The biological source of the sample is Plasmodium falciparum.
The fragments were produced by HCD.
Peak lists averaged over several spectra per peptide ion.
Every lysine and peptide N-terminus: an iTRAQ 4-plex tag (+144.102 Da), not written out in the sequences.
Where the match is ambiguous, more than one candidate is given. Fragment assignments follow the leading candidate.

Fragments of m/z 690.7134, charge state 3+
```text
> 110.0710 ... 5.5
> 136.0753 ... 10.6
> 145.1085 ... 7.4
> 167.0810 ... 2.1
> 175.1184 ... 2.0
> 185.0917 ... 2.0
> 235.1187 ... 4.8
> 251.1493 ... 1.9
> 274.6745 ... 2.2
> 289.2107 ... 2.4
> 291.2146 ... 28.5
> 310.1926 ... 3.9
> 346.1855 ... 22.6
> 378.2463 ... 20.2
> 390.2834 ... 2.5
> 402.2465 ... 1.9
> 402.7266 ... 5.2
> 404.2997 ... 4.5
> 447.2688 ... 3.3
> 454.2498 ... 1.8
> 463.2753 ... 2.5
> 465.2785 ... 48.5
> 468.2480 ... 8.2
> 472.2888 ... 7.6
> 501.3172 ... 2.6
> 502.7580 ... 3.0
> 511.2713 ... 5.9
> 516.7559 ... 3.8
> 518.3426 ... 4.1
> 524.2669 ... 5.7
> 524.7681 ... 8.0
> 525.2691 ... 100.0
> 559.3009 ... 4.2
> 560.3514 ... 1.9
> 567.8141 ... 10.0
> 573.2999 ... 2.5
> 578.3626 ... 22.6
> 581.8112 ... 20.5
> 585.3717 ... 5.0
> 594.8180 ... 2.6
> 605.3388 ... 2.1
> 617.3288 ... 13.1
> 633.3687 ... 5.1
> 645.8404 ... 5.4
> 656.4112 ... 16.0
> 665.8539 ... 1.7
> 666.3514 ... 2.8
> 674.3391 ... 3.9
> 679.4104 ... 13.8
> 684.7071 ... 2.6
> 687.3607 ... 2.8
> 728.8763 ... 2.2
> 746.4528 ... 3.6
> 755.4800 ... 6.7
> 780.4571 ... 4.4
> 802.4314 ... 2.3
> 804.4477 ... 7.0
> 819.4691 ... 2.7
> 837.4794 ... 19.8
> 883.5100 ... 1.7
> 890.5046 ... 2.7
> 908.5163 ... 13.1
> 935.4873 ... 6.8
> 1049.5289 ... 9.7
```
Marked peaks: 145.1085 (cleaved tag), 291.2146 (y(1)), 346.1855 (b(4)++), 378.2463 (y(2)), 402.7266 (b(5)++), 447.2688 (y(3)-H2O), 465.2785 (y(3)), 468.2480 (b(6)++), 516.7559 (b(7)-NH3++), 525.2691 (b(7)++), 560.3514 (y(4)-H2O), 573.2999 (b(8)-NH3++), 578.3626 (y(4)), 581.8112 (b(8)++), 617.3288 (b(9)++), 645.8404 (b(10)++), 674.3391 (b(4)-NH3), 679.4104 (y(5)), 684.7071 (precursor-H2O+++), 687.3607 (b(11)-H2O++), 780.4571 (y(6)), 804.4477 (b(5)), 819.4691 (y(7)-H2O), 837.4794 (y(7)), 890.5046 (y(8)-H2O), 908.5163 (y(8)), 935.4873 (b(6)), 1049.5289 (b(7))
Plausible peptides:
#1 FRQDLMNIAGTTLSSK, confident
Chemical formula: C84[13C]6H152N24[15N]2O27S
Monoisotopic mass: 2069.1183 Da
Order taken from the database: F1-D4